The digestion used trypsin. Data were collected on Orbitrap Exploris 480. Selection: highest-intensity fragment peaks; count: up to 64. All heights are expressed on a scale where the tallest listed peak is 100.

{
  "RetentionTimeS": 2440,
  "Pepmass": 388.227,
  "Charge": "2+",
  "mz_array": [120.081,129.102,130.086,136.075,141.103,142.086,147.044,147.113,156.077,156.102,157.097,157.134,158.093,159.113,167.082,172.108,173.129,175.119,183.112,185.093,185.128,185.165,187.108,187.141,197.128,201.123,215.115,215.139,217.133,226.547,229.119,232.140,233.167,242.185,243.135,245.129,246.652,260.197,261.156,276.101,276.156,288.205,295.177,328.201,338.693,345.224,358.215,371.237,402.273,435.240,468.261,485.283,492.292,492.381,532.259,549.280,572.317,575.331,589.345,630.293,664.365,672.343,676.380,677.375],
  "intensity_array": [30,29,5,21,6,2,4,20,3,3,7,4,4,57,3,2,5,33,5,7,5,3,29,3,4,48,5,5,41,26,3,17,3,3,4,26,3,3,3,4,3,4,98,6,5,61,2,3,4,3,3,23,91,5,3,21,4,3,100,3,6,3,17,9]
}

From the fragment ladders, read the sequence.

The neutral mass of the precursor (m/z 388.227, 2+) is 774.439 Da.

y ions: C-terminus first, starting mass water plus a proton (19.018):
y1 175.119: +156.101 = R
y2 232.140: +57.021 = G
y3 345.224: +113.084 = L/I
y4 492.292: +147.068 = F
y5 589.345: +97.053 = P
y6 676.380: +87.035 = S
Last y ion to whole peptide (MH+): 99.07 = V

The peptide in the match is VSPFIGR, at 774.439 Da by calculation. The steps do not tell L from I, so the letters chosen there are not shown by the ladders.

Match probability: 99%
Matched peaks: F immonium = 120.081, int(SP-CO) = 157.097, y1-NH3 = 158.093, a2 = 159.113, int(SP-H2O) = 167.082, y1 = 175.119, int(SP) = 185.093, b2 = 187.108, y2-NH3 = 215.115, int(PF-CO) = 217.133, y2 = 232.140, int(PF) = 245.129, y4²⁺ = 246.652, y5²⁺ = 295.177, y3-NH3 = 328.201, y6²⁺ = 338.693, y3 = 345.224, int(PFI) = 358.215, y4 = 492.292, y5-NH3 = 572.317, y5 = 589.345, y6 = 676.380